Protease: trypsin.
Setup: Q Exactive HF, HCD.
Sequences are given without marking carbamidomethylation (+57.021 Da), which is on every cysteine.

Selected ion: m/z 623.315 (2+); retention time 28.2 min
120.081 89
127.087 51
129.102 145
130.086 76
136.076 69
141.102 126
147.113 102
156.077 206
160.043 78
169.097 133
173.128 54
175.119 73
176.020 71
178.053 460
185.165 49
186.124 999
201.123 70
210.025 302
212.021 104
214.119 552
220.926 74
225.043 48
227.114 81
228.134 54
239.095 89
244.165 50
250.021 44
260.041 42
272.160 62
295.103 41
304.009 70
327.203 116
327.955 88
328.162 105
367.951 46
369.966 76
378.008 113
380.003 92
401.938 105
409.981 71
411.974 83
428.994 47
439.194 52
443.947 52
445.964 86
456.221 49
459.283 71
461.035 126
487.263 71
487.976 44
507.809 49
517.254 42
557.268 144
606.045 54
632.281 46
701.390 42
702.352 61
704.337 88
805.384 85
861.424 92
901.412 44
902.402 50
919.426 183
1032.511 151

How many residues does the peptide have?
The peptide has 11 residues.

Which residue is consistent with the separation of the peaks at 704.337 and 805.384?
That is a gap of 101.047, so it matches threonine (T) (residue mass 101.048).

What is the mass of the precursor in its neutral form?
The m/z less the proton mass (1.00728), all multiplied by 2, is 1244.615 Da.

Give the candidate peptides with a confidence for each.
NVINTFTQTAH (99%)

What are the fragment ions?
120.081 (imm(F)); 156.077 (y1); 186.124 (a2); 214.119 (b2); 227.114 (y2); 228.134 (int(IN)); 327.203 (b3); 328.162 (y3); 439.194 (y4-NH3); 456.221 (y4); 557.268 (y5); 704.337 (y6); 805.384 (y7); 901.412 (y8-H2O); 902.402 (y8-NH3); 919.426 (y8); 1032.511 (y9)

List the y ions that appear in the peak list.
y1, y2, y3, y4, y5, y6, y7, y8 and y9.

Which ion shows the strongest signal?
For m/z 186.124, the assignment is a2: the first 2 residues (NV), charge 1+, minus CO.

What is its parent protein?
NADPH:adrenodoxin oxidoreductase, mitochondrial (FDXR, P22570), residues 91 to 101.

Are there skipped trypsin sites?
No missed cleavages.